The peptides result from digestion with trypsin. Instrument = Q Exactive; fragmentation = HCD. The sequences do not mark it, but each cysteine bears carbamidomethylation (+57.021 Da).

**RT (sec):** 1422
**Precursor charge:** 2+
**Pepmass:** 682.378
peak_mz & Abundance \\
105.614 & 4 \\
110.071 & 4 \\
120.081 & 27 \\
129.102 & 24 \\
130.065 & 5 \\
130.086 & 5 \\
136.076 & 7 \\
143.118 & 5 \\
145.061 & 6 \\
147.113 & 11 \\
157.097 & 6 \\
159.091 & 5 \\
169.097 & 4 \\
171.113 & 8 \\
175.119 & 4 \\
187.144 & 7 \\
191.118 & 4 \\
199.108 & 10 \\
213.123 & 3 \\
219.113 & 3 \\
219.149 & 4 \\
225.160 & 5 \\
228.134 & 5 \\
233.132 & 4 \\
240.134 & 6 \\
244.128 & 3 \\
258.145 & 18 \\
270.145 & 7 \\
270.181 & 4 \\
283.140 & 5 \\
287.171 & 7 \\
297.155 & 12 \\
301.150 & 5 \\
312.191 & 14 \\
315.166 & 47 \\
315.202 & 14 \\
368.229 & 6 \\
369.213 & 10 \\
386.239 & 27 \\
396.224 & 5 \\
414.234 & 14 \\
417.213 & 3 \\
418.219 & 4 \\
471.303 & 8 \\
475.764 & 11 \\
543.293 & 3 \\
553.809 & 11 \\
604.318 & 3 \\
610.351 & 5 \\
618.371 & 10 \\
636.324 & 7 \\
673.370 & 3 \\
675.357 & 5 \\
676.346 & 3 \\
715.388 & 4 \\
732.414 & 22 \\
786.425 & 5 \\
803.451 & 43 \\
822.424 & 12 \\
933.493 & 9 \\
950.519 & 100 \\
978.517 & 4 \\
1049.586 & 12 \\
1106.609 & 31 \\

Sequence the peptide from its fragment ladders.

The precursor at m/z 682.378, charge 2+, has a neutral mass of 1362.741 Da.

For the y series, read from the C-terminus and start from water plus a proton (19.018):
y1 147.113: +128.095 = K
y3 315.202: +168.089 = a gap, perhaps A + P
y4 471.303: +156.101 = R
y5 618.371: +147.068 = F
y6 732.414: +114.043 = N
y7 803.451: +71.037 = A
y8 950.519: +147.068 = F
y9 1049.586: +99.067 = V
y10 1106.609: +57.023 = G
Between the last y ion and the whole peptide (MH+): 257.14 = a gap, perhaps E + K, or R + T

b ions: N-terminus first, starting mass one proton (1.007):
b2 145.061: +144.054 = a gap, perhaps G + S
b3 258.145: +113.084 = L/I
b4 315.166: +57.021 = G
b5 414.234: +99.068 = V

From these steps alone: [144.054 Da]LGVFANFR[168.089 Da]K. L is written for L/I.

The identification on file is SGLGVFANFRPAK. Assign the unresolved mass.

144.054 Da is SG, whose residues add up to 144.053.
168.089 Da is PA, whose residues add up to 168.090.
The peptide's calculated mass is 1362.741 Da.

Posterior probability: 0.99
Matched peaks: 120.081 = immonium F, 129.102 = y1-H2O+, 130.086 = y1-NH3+, 143.118 = int. GL-CO, 145.061 = b2+, 147.113 = y1+, 157.097 = int. GV, 169.097 = int. PA, 171.113 = int. GL, 191.118 = int. FA-CO, 219.113 = int. FA, 228.134 = int. GLG, 240.134 = b3-H2O+, 258.145 = b3+, 270.181 = int. LGV, 287.171 = a4+, 297.155 = b4-H2O+, 315.166 = b4+, 315.202 = y3+, 386.239 = a5+, 396.224 = b5-H2O+, 414.234 = b5+, 418.219 = int. NFR, 471.303 = y4+, 475.764 = y8++, 543.293 = b6-H2O+, 553.809 = y10++, 610.351 = y11++, 618.371 = y5+, 673.370 = p-H2O++, 715.388 = y6-NH3+, 732.414 = y6+, 786.425 = y7-NH3+, 803.451 = y7+, 933.493 = y8-NH3+, 950.519 = y8+, 1049.586 = y9+, 1106.609 = y10+